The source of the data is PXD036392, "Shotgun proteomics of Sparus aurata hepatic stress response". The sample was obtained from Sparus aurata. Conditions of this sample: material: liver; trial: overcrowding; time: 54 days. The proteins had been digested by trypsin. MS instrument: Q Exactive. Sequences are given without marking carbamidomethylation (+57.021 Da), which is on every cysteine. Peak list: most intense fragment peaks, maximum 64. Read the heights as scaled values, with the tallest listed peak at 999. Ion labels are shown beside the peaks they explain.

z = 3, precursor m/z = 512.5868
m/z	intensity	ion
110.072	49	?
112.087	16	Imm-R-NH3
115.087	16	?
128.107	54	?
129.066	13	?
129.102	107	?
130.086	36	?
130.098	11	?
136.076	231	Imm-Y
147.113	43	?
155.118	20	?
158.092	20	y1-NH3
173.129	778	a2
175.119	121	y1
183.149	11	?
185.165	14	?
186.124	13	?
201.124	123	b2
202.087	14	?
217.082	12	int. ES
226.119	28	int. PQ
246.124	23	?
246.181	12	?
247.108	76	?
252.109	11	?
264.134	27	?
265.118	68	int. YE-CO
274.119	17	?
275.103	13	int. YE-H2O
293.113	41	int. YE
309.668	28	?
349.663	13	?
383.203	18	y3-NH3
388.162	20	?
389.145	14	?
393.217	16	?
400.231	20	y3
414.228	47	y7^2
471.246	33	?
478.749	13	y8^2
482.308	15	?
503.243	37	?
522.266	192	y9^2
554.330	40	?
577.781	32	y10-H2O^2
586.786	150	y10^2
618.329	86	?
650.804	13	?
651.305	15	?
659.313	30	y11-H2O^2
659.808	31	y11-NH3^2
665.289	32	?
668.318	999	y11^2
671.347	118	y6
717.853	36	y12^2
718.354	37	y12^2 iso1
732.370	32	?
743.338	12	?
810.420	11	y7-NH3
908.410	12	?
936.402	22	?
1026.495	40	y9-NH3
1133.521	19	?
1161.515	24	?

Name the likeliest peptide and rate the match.
1. TVYESERPSSPQR (prob. 99%)

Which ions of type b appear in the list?
b2.

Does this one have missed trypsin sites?
No missed cleavages.

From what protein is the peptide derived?
Drebrin-like b (DBNL, A0A671YCF7), residues 330 to 342.

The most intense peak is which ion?
Assignment for m/z 668.318: y11^2, i.e. the last 11 residues (YESERPSSPQR), charge 2+.